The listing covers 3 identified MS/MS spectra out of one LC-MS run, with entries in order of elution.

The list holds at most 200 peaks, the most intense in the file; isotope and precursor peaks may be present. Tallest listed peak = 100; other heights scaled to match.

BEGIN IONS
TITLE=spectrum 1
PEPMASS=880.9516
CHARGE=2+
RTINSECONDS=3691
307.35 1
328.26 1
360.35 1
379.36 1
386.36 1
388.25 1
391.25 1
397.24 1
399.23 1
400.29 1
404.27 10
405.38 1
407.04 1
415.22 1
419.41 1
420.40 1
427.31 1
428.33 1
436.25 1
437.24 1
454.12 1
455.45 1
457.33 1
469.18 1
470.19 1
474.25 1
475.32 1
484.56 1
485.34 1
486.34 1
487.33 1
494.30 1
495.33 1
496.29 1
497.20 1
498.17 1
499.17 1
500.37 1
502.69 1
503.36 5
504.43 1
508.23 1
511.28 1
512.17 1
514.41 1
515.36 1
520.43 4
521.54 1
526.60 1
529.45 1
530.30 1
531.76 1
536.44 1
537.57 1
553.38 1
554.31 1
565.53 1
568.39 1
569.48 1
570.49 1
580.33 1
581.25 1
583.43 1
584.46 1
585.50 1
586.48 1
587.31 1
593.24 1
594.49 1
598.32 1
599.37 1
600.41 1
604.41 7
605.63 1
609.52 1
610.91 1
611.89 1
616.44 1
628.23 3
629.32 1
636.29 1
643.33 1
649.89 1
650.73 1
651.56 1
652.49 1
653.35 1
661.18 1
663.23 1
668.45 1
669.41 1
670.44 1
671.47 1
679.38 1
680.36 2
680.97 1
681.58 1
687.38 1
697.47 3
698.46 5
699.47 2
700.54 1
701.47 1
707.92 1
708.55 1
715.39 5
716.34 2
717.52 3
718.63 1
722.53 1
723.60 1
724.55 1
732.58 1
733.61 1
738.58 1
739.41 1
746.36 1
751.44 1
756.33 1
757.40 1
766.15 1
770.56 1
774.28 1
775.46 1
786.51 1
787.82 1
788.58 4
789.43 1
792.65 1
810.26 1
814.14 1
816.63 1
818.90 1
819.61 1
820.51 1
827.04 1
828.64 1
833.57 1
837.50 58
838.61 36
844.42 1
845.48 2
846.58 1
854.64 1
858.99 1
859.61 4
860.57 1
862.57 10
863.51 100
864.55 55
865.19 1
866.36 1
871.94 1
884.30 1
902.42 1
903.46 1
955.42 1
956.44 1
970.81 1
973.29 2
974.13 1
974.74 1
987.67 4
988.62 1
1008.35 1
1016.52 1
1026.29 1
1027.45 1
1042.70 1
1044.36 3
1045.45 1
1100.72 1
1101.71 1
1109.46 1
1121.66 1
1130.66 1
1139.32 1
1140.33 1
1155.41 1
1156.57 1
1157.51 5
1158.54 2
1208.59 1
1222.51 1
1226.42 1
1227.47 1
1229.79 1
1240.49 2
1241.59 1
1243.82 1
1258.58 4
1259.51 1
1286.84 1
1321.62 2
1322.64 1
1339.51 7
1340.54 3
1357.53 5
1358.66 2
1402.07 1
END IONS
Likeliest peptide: TEEDEGLQAALTVPGPK(+6.02) (confident, 99%)
Observed mass: 1759.889 Da | Residues the ladder does not order: T1-L7, P14-K17
Assignments: 404.27 [y4]; 405.38 [y4 isotope]; 503.36 [y5]; 504.43 [y5 isotope]; 604.41 [y6]; 717.52 [y7]; 718.63 [y7 isotope]; 788.58 [y8]; 789.43 [y8 isotope]; 859.61 [y9]; 860.57 [y9 isotope]; 973.29 [b9]; 974.13 [b9 isotope]; 987.67 [y10]; 988.62 [y10 isotope]; 1044.36 [b10]; 1045.45 [b10 isotope]; 1157.51 [b11]; 1158.54 [b11 isotope]; 1258.58 [b12]; 1259.51 [b12 isotope]

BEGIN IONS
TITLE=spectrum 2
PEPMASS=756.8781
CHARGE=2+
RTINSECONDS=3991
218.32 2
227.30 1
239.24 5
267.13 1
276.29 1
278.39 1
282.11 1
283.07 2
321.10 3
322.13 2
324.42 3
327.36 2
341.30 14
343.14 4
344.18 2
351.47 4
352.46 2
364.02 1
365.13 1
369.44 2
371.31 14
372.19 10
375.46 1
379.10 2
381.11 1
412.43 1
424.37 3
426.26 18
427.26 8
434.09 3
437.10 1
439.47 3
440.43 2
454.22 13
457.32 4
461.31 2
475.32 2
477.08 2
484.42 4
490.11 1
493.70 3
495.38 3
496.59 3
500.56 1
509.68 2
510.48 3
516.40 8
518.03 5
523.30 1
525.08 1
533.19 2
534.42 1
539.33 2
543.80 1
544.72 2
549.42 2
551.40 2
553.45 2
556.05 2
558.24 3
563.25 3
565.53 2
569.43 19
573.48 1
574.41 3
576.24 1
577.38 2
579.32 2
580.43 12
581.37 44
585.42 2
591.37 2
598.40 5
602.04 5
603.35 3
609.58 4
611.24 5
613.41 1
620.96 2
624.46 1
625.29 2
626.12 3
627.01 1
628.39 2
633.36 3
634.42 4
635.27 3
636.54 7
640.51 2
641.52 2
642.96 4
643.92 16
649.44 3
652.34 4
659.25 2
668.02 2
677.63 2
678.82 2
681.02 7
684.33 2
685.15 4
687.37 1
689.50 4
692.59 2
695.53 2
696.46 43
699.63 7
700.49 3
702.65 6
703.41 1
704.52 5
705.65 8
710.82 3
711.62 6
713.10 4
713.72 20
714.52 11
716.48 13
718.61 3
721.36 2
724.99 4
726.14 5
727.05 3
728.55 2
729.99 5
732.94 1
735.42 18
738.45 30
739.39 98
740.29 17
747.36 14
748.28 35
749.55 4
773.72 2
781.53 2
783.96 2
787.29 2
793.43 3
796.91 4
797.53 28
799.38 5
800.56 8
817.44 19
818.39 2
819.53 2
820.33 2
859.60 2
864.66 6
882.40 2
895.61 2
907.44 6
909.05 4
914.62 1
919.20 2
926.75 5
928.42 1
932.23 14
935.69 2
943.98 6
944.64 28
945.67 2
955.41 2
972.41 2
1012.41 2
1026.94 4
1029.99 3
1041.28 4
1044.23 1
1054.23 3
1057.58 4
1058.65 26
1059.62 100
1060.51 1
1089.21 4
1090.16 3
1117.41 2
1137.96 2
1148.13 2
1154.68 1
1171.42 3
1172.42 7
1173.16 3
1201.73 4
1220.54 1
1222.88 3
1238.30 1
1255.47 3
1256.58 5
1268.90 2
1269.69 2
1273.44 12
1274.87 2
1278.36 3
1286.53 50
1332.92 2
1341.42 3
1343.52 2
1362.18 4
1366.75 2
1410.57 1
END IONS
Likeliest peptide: LINIDFTDPDESK(+6.02) (confident, 99%)
Observed mass: 1511.742 Da | Residues the ladder does not order: D10-E11, S12-K13
Assignments: 341.30 [b3]; 426.26 [a4]; 454.22 [b4]; 484.42 [y4]; 551.40 [b5-H2O]; 569.43 [b5]; 581.37 [y5]; 643.92 [y11++]; 696.46 [y6]; 716.48 [b6]; 748.28 [p-H2O++]; 797.53 [y7]; 800.56 [b7-NH3]; 817.44 [b7]; 818.39 [b7 isotope]; 944.64 [y8]; 945.67 [y8 isotope]; 1059.62 [y9]; 1060.51 [y9 isotope]; 1273.44 [b11]; 1286.53 [y11]

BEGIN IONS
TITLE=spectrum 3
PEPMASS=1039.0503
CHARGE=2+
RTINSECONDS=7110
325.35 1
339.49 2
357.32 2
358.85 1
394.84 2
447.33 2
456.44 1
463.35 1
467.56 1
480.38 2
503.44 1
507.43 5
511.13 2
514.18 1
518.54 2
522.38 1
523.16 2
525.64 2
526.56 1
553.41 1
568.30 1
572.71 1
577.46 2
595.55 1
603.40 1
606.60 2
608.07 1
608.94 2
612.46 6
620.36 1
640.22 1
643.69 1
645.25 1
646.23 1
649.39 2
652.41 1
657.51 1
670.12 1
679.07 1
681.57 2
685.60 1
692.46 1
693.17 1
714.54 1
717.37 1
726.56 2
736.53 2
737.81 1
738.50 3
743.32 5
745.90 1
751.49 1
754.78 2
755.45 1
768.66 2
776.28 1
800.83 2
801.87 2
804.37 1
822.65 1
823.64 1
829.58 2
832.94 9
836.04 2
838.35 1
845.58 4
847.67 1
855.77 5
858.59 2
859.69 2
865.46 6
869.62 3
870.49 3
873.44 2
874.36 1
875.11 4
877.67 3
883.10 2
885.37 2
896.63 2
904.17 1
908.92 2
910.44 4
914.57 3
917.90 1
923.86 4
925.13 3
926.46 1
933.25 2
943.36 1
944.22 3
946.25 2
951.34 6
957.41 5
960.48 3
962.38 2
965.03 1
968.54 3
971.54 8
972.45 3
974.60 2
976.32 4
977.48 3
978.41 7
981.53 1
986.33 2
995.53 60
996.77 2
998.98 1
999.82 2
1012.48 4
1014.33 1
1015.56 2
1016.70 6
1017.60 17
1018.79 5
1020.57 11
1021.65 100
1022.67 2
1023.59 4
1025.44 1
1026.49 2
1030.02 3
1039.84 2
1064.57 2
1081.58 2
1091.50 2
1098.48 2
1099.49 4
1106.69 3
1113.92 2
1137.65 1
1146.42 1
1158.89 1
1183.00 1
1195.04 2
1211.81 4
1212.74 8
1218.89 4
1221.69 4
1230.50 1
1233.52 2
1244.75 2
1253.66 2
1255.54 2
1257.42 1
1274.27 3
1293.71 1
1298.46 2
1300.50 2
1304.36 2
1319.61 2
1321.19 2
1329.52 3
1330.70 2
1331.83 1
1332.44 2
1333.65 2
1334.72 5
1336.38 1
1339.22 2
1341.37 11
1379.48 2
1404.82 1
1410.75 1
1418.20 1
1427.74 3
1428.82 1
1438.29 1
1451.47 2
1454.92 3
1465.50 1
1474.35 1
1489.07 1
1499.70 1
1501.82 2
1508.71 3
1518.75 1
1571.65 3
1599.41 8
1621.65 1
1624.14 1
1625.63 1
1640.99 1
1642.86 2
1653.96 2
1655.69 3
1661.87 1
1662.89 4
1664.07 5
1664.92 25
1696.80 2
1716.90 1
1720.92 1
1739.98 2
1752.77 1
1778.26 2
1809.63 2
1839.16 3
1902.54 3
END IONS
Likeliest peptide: DPSLPLLELQDIMTSVSGR(+6.02) (confident, 99%)
Observed mass: 2076.086 Da | Residues the ladder does not order: D1-L4, P5-L7, V16-R19
Assignments: 511.13 [y5]; 612.46 [y6]; 736.53 [b7]; 743.32 [y7]; 832.94 [y15++]; 865.46 [b8]; 960.48 [b9-H2O]; 971.54 [y9]; 972.45 [y9 isotope]; 978.41 [b9]; 1081.58 [y10-H2O]; 1099.49 [y10]; 1106.69 [b10]; 1212.74 [y11]; 1221.69 [b11]; 1334.72 [b12]; 1341.37 [y12]; 1653.96 [b15]; 1664.92 [y15]

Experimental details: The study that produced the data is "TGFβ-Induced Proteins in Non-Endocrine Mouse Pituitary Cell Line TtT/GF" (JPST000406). The biological source of the sample is Mus musculus. The digestion used trypsin. Instrument for these spectra: LTQ Orbitrap. The fragment scans are low resolution (about ±0.5 m/z).